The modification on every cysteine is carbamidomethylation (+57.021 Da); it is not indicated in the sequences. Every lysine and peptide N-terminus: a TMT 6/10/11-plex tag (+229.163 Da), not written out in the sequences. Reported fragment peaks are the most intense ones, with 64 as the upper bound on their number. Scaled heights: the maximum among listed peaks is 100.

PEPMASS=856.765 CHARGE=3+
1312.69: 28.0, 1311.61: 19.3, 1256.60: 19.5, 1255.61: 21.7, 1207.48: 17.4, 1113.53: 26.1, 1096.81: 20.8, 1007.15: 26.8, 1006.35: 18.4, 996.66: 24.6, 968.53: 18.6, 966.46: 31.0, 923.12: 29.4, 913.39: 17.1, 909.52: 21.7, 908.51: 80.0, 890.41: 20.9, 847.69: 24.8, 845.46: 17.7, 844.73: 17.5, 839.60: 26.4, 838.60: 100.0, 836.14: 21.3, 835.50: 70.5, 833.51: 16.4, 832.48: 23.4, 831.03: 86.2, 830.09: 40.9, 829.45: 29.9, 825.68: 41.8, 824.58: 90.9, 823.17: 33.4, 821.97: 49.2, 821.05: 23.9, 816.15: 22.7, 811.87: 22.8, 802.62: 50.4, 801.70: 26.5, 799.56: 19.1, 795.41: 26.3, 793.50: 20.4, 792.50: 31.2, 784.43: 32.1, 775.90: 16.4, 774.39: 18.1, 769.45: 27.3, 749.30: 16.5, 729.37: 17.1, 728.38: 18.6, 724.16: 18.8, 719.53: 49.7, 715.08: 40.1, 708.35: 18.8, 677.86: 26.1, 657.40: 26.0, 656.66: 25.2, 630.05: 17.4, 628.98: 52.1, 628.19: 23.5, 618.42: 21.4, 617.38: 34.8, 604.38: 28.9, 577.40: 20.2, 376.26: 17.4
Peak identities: 838.60 y_5, 831.03 y_12++, 908.51 b_6, 719.53 b_11-H2O++, 966.46 y_6, 923.12 b_14++, 604.38 b_9++, 839.60 y_5 iso1, 795.41 b_5, 677.86 b_10++, 1113.53 y_7, 996.66 b_15++, 909.52 b_6 iso1, 890.41 b_6-H2O, 577.40 y_3, 708.35 b_4, 728.38 b_11++, 376.26 y_1, 1207.48 b_9
ID: NLNHSLPSDFTFQNM[Oxidation]NSK
Match probability: 99%
Modifications: oxidation on M15
Cleavages seen: 11 of 17
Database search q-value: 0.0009
Protein: Serine/threonine-protein kinase 38 (Stk38, Q91VJ4)
Residues: 248-265
Taxon: Mus musculus
Neutral mass: 2567.273 Da
Order taken from the database: N1-H4, P7-D9, N16-S17

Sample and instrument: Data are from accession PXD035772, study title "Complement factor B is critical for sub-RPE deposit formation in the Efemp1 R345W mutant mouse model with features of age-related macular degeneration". Species of origin: Mus musculus. Peptides were generated by digestion with trypsin. Recorded with CID fragmentation (instrument: Orbitrap Fusion Lumos). The fragment scans are low resolution (about ±0.5 m/z).